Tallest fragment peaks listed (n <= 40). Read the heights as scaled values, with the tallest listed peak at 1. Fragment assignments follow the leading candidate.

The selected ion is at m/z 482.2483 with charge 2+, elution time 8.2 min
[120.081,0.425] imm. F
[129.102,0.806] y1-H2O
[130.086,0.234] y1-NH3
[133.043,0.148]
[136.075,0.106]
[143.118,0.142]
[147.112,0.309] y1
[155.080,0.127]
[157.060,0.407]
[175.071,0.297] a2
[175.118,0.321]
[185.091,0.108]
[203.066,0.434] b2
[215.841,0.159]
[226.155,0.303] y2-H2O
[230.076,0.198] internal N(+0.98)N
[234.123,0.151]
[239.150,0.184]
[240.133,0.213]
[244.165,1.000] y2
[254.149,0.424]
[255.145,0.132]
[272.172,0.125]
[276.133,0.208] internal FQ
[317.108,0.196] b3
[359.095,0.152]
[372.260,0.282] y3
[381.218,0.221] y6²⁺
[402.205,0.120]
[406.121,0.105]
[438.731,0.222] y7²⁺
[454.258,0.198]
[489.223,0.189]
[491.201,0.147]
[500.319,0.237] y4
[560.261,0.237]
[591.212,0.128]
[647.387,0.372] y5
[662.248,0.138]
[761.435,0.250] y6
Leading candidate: SN(+0.98)NFQKPK
Est. probability: 99%
PTMs: deamidation on N2
Calculated monoisotopic mass: 962.4821 Da
Explained intensity: 59%
Cleavages seen: 7 of 7
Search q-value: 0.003
Residues the ladder does not order: none

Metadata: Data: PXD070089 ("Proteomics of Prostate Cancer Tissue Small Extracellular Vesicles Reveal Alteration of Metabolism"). The sample was obtained from Mus musculus. The sample: material: prostate tissue small extracellular vesicles; extract: ultracentrifugation with iodixanol density cushion. Digestion of the proteins employed trypsin. MS2 spectra: HCD, acquired on Q Exactive HF.